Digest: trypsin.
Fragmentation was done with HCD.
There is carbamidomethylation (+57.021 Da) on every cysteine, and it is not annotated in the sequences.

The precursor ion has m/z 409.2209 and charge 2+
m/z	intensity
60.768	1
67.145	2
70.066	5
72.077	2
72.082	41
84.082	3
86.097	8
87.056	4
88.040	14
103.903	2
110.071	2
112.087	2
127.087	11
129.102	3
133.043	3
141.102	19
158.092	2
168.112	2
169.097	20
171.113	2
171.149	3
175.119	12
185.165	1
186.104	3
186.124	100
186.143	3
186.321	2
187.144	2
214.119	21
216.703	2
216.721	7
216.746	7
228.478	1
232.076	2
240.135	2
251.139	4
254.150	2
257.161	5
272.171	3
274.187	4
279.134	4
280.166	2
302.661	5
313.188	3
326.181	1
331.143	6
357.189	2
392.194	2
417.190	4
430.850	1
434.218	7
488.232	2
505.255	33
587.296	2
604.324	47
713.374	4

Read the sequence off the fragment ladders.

Precursor m/z 409.2209, charge 2+, neutral mass 816.427 Da.

y ladder from the C-terminus, baseline water + proton = 19.018:
y1 175.119: +156.101 = R
y2 274.187: +99.068 = V
y3 434.218: +160.031 = C(+57.02)
y4 505.255: +71.037 = A
y5 604.324: +99.069 = V
Taking the last y ion from MH+ leaves 213.11 = maybe G + R, or N + V; order not shown

Take a proton (1.007) as the start and read the b series from the N-terminus:
b2 214.119: +213.112 = maybe G + R, or N + V; order not shown
b3 313.188: +99.069 = V

These steps get as far as [213.112 Da]VACVR, leaving the gaps open.

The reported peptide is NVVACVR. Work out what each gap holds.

213.112 = NV (calculated 213.111)
Its calculated mass is 816.428 Da, and the precursor gives 816.427.

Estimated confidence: 0.99
Ions assigned: 72.082 Imm-V, 87.056 a1, 112.087 Imm-R-NH3, 133.043 Imm-C(cam), 158.092 y1-NH3, 171.113 internal VA, 175.119 y1, 186.124 a2, 214.119 b2, 232.076 internal AC, 257.161 y2-NH3, 274.187 y2, 313.188 b3, 331.143 internal VAC, 417.190 y3-NH3, 434.218 y3, 488.232 y4-NH3, 505.255 y4, 587.296 y5-NH3, 604.324 y5